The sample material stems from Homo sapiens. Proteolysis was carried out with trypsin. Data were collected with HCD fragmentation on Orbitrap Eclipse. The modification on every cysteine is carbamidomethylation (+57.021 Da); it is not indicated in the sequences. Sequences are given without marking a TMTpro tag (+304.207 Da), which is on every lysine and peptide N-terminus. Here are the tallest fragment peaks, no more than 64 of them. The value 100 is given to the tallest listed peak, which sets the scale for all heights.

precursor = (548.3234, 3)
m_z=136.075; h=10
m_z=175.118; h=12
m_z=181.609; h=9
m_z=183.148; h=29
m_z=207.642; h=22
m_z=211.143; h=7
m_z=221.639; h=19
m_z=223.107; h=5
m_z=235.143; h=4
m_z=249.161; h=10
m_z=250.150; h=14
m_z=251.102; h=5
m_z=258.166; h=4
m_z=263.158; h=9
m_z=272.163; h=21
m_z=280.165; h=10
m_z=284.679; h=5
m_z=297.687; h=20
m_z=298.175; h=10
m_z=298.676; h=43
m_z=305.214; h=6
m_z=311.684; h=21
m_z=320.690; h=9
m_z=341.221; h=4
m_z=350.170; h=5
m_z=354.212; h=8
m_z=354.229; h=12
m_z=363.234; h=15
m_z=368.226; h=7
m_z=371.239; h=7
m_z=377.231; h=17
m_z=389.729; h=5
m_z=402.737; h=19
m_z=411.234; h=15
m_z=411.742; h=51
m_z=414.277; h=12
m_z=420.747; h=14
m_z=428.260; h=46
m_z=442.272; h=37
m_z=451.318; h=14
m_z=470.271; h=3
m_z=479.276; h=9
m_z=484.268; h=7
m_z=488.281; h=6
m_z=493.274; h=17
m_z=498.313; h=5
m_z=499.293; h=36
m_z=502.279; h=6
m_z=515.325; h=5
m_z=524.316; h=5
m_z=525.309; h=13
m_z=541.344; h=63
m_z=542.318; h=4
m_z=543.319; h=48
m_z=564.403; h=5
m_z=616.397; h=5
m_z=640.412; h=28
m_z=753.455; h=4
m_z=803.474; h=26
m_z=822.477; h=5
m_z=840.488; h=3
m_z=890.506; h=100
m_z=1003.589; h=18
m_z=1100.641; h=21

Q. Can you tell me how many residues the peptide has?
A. Its length is 12 residues.

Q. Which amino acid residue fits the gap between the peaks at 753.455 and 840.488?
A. The interval measures 87.033 and matches serine (S), residue mass 87.032.

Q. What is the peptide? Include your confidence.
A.
* HTPISYVLGPVR [confident, 99%]

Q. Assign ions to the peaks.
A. {"y8+": 890.506, "y5+": 541.344, "b5-H2O++": 411.742, "b2+": 543.319, "y4+": 428.260, "b1+": 442.272, "int PI-CO": 183.148, "y6+": 640.412, "y7+": 803.474, "y10+": 1100.641, "b2++": 272.163, "b3-H2O++": 311.684, "b1++": 221.639, "y9+": 1003.589, "b6-H2O++": 493.274, "b4++": 377.231, "y4-NH3+": 411.234, "b5++": 420.747, "b2-H2O+": 525.309, "a1+": 414.277, "y1+": 175.118, "int PIS-H2O": 280.165, "int PIS": 298.175, "imm Y": 136.075, "b2-H2O++": 263.158, "b3++": 320.690, "y3-NH3+": 354.212, "y3+": 371.239, "int PI": 211.143, "b4-H2O++": 368.226, "intact tag": 305.214, "b6++": 502.279, "a2+": 515.325, "int SY-CO": 223.107, "y5-NH3+": 524.316, "b5-H2O+": 822.477, "int SYV": 350.170, "int SY": 251.102, "parent-H2O+++": 542.318, "b4+": 753.455, "b5+": 840.488}

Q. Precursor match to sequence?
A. Computed m/z 548.3248, giving -2.6 ppm error.

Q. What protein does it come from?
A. Anoctamin-5 (ANO5, Q75V66), residues 163 to 174.

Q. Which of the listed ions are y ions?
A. y1, y3, y4, y5, y6, y7, y8, y9 and y10.

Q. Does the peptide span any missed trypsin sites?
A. None were missed.